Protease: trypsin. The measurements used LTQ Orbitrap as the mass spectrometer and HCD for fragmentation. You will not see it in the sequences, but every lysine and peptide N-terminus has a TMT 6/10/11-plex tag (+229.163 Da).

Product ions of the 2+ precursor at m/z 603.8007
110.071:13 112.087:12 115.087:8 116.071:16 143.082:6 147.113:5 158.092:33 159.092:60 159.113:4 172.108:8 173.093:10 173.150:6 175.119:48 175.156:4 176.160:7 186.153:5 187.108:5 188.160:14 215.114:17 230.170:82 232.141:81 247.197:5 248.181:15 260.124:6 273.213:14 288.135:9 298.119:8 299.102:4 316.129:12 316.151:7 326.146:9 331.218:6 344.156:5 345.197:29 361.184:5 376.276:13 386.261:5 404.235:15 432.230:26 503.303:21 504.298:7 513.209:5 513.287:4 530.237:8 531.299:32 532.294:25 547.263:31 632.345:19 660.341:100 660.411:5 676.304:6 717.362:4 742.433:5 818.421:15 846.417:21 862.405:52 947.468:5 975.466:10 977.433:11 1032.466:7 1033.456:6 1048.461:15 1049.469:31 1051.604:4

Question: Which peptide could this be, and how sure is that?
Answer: DSVEWEGR 99%

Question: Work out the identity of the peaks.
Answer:
y1 +R: 175.119
y2 +G: 232.141
y3 +E: 361.184
y4 +W: 547.263
y5 +E: 676.304
y7 +SV: 862.405
b1 +D: 345.197
b2 +S: 432.230
b3 +V: 531.299
b4 +E: 660.341
b5 +W: 846.417
b6 +E: 975.466
y1-NH3: 158.092
y2-NH3: 215.114
y3-NH3: 344.156
y4-NH3: 530.237
b3-H2O: 513.287
a2: 404.235
a3: 503.303
a4: 632.345
a5: 818.421
a6: 947.468
int(SV-CO): 159.113
int(SV): 187.108
int(EW-CO): 288.135
int(EW-H2O): 298.119
int(EW): 316.129
int(SVE): 316.151
imm. R-NH3: 112.087
imm. W: 159.092
tag ion: 230.170

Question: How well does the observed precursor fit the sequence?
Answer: Theoretical m/z 603.8013; mass error -0.9 ppm.